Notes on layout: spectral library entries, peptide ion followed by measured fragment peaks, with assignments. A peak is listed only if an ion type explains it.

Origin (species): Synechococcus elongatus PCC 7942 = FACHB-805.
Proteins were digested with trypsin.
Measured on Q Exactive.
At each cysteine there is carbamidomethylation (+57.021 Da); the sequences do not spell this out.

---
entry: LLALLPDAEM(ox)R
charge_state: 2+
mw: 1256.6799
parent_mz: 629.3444
peaks:
  102.055: 14  # immonium E
  158.092: 5  # y1-NH3
  175.119: 23  # y1
  199.180: 60  # a2
  227.175: 80  # b2
  258.156: 15  # y2-CH4SO
  284.124: 4  # int(PDA)
  298.212: 100  # b3
  316.114: 4  # int(DAE)
  322.154: 5  # y2
  367.660: 9  # y6^2
  383.301: 14  # a4
  411.297: 17  # b4
  413.165: 5  # int(PDAE)
  458.236: 26  # y4-CH4SO
  522.234: 12  # y4
  637.259: 6  # y5
  670.315: 89  # y6-CH4SO
  734.313: 47  # y6
  783.399: 22  # y7-CH4SO
  847.397: 10  # y7
  896.484: 10  # y8-CH4SO
  960.478: 5  # y8
  967.520: 24  # y9-CH4SO
  1031.510: 6  # y9
Reliability: 0.90

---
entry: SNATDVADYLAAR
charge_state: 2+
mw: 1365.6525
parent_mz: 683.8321
peaks:
  112.087: 4  # immonium R-NH3
  115.087: 3  # int(AA-CO)
  136.076: 20  # immonium Y
  143.081: 2  # int(AA)
  143.118: 3  # int(VA-CO)
  145.097: 5  # int(AT-CO)
  155.081: 6  # int(AT-H2O)
  158.092: 9  # y1-NH3
  159.076: 4  # int(AD-CO)
  171.113: 3  # int(VA)
  173.092: 12  # int(AT)
  174.087: 9  # a2
  175.119: 34  # y1
  184.071: 5  # b2-H2O
  185.056: 18  # b2-NH3
  186.087: 6  # int(NA)
  187.071: 5  # int(AD)
  187.108: 9  # int(DV-CO)
  202.082: 100  # b2
  215.102: 4  # int(DV)
  217.082: 5  # int(TD)
  229.129: 5  # y2-NH3
  246.156: 10  # y2
  255.108: 5  # b3-H2O
  256.092: 12  # b3-NH3
  270.108: 8  # int(ATD-H2O)
  273.119: 26  # b3
  279.097: 3  # int(DY)
  286.139: 4  # int(DVA)
  288.119: 7  # int(ATD)
  300.167: 5  # y3-NH3
  316.150: 3  # int(TDV)
  317.193: 12  # y3
  348.190: 3  # int(YLA)
  350.134: 6  # int(ADY)
  356.156: 6  # b4-H2O
  357.139: 7  # b4-NH3
  374.167: 4  # b4
  392.181: 3  # int(DYL)
  430.277: 9  # y4
  463.218: 5  # int(ADYL)
  471.183: 7  # b5-H2O
  472.167: 4  # b5-NH3
  593.340: 58  # y5
  708.367: 25  # y6
  779.404: 67  # y7
  878.472: 36  # y8
  993.498: 40  # y9
  1076.530: 3  # y10-H2O
  1094.547: 32  # y10
  1165.585: 16  # y11
Reliability: 0.99

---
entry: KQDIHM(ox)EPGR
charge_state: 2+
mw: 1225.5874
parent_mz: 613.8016
peaks:
  110.072: 40  # immonium H
  175.119: 26  # y1
  240.134: 25  # b2-NH3
  329.193: 100  # y3
  354.176: 14  # b3-H2O
  372.187: 23  # b3
  458.236: 32  # y4
  541.272: 35  # y5-CH4SO
  581.802: 84  # p-CH4SO^2
  605.271: 37  # y5
  678.331: 78  # y6-CH4SO
  742.330: 25  # y6
  791.413: 36  # y7-CH4SO
  906.439: 49  # y8-CH4SO
  970.444: 43  # y8
  1034.495: 25  # y9-CH4SO
Reliability: 0.99

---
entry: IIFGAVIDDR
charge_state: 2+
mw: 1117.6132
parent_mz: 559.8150
peaks:
  120.081: 65  # immonium F
  143.118: 7  # int(AV-CO)
  158.092: 6  # y1-NH3
  171.113: 7  # int(AV)
  175.119: 50  # y1
  177.102: 4  # int(FG-CO)
  199.180: 100  # a2
  201.123: 5  # int(ID-CO)
  205.097: 35  # int(FG)
  227.175: 24  # b2
  228.134: 6  # int(GAV)
  229.118: 2  # int(ID)
  233.165: 6  # int(IF-CO)
  261.160: 4  # int(IF)
  273.119: 4  # y2-NH3
  276.134: 26  # int(FGA)
  290.146: 53  # y2
  375.201: 6  # int(FGAV)
  388.146: 4  # y3-NH3
  405.173: 7  # y3
  501.228: 4  # y4-NH3
  518.256: 14  # y4
  617.326: 13  # y5
  688.363: 8  # y6
  745.383: 39  # y7
  892.451: 73  # y8
  1005.532: 5  # y9
Reliability: 0.99

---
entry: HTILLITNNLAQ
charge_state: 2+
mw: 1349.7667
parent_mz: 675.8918
peaks:
  101.071: 22  # immonium Q
  110.072: 70  # immonium H
  129.066: 9  # y1-H2O
  130.050: 85  # y1-NH3
  147.076: 100  # y1
  200.103: 5  # y2-H2O
  201.087: 25  # y2-NH3
  218.113: 52  # y2
  239.113: 32  # b2
  299.171: 8  # int(NLA)
  313.187: 10  # y3-H2O
  330.141: 19  # int(TNN)
  342.176: 9  # int(NNL)
  352.197: 25  # b3
  387.747: 13  # b7-H2O^2
  437.285: 8  # a4
  443.224: 9  # int(ITNN)
  447.270: 9  # b4-H2O
  465.281: 43  # b4
  510.795: 16  # b9^2
  560.353: 18  # b5-H2O
  578.365: 64  # b5
  673.438: 15  # b6-H2O
  691.449: 35  # b6
  774.485: 10  # b7-H2O
  889.516: 10  # b8-NH3
  1020.585: 21  # b9
Reliability: 0.99